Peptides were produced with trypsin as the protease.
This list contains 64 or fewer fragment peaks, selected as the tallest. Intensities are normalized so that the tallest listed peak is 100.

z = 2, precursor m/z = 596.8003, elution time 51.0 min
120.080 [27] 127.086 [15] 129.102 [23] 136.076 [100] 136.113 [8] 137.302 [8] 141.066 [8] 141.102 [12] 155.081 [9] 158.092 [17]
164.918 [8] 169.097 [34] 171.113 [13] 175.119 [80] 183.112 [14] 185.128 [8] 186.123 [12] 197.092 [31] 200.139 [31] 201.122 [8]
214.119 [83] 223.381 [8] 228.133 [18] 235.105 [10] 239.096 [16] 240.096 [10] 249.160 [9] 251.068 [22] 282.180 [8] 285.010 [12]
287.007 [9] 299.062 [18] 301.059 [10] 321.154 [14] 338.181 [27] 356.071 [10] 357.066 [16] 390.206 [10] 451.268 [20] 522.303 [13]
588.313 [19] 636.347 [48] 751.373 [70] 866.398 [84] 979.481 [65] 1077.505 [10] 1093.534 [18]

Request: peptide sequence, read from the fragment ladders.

Charge 2+ and m/z 596.8003 put the neutral mass of the precursor at 1191.586 Da.

y ladder from the C-terminus, baseline water + proton = 19.018:
y1 175.119: +156.101 = R
y2 338.181: +163.062 = Y
y3 451.268: +113.087 = L/I
y4 522.303: +71.035 = A
y5 636.347: +114.044 = N
y6 751.373: +115.026 = D
y7 866.398: +115.025 = D
y8 979.481: +113.083 = L/I
y9 1093.534: +114.053 = N
Gap between the last y ion and the whole peptide (MH+): 99.06 = V

Matched to VNLDDNALYR, 1191.588 Da calc. The mass differences alone cannot distinguish L from I.

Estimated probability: 99%
Interpreted peaks:
Y immonium 136.076
y1-NH3 158.092
y1 175.119
AL internal 185.128
a2 186.123
b2-NH3 197.092
NL-CO internal 200.139
b2 214.119
NL internal 228.133
y2-NH3 321.154
y2 338.181
y3 451.268
y4 522.303
y5 636.347
y6 751.373
y7 866.398
y8 979.481
y9 1093.534